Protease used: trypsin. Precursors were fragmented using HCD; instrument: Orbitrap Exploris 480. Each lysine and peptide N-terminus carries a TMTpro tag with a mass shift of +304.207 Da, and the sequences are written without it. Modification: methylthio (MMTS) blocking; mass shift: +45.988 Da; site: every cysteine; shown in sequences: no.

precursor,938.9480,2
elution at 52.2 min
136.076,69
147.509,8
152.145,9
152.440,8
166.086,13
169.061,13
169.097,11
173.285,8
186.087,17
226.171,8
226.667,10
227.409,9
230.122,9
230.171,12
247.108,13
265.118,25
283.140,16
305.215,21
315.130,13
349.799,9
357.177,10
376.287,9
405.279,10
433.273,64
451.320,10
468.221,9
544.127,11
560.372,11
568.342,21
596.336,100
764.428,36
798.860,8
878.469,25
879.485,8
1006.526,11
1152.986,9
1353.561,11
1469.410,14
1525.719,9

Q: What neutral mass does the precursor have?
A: The m/z less the proton mass (1.00728), all multiplied by 2, is 1875.881 Da.

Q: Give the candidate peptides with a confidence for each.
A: QYPANQGQEVEYF
Match probability: 0.99

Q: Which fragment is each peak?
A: {"136.076": "Imm-Y", "166.086": "y1", "169.097": "internal PA", "186.087": "internal AN", "283.140": "internal PAN", "305.215": "whole tag", "315.130": "internal GQE", "357.177": "internal QEV", "405.279": "a1", "433.273": "b1", "468.221": "internal PANQG", "568.342": "a2", "596.336": "b2", "764.428": "b4", "878.469": "b5", "1006.526": "b6"}

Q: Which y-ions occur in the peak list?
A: y1.

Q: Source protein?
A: Pleiotropic regulator 1 (PLRG1, O43660), residues 81 to 93.

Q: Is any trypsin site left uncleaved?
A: No site was missed.

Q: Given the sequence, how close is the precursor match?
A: Against the calculated m/z of 938.9555, the error is -8.0 ppm.